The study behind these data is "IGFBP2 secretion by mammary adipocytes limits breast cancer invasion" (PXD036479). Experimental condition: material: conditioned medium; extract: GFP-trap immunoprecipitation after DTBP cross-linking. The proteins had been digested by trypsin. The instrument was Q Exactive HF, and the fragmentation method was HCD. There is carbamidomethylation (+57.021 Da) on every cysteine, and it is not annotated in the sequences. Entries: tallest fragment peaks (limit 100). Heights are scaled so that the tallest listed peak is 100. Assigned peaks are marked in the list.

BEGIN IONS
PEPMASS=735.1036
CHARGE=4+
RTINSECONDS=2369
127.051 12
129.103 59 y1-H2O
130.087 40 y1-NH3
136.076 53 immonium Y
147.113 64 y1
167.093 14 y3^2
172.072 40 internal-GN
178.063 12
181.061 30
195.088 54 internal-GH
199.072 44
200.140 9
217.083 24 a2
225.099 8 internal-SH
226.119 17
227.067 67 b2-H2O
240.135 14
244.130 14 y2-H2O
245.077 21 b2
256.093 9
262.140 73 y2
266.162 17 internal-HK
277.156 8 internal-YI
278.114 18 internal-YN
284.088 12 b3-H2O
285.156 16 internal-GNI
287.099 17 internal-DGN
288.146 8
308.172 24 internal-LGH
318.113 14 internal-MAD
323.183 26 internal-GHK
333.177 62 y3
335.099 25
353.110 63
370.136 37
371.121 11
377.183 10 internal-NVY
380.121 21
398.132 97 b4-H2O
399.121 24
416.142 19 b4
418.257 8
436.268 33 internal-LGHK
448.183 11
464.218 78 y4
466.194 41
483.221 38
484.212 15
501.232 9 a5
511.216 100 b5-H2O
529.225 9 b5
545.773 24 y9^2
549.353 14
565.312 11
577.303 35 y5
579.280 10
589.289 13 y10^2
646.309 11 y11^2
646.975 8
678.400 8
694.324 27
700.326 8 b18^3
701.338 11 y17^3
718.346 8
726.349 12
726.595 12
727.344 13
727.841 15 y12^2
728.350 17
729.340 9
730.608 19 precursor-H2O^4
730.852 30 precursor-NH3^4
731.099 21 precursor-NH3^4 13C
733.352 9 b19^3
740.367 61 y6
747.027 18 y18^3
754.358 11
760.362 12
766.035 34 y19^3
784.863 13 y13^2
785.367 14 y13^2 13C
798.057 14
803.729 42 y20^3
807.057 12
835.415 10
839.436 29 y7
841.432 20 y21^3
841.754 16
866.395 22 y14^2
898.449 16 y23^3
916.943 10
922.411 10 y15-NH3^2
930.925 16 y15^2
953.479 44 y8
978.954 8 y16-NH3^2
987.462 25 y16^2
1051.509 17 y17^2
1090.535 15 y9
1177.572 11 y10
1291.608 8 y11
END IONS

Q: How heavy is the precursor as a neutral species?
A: The value is 2936.385 Da, the product of (m/z − 1.00728) and 4.

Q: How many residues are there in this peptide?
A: Number of residues: 25.

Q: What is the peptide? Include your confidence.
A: EDGNILGHKLEYNYNSHNVYIMADK [99%]

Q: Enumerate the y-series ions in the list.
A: y1, y2, y3, y4, y5, y6, y7, y8, y9, y10, y11, y12, y13, y14, y15, y16, y17, y18, y19, y20, y21 and y23.

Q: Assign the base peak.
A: At m/z 511.216 the ion is b5-H2O, which denotes the first 5 residues (EDGNI), charge 1+ after loss of water.

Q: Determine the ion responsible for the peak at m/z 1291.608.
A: mz=1291.608; ion=y11; description=the last 11 residues (NSHNVYIMADK), charge 1+

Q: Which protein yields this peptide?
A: Green fluorescent protein (GFP, P42212, Aequorea victoria), residues 132 to 156.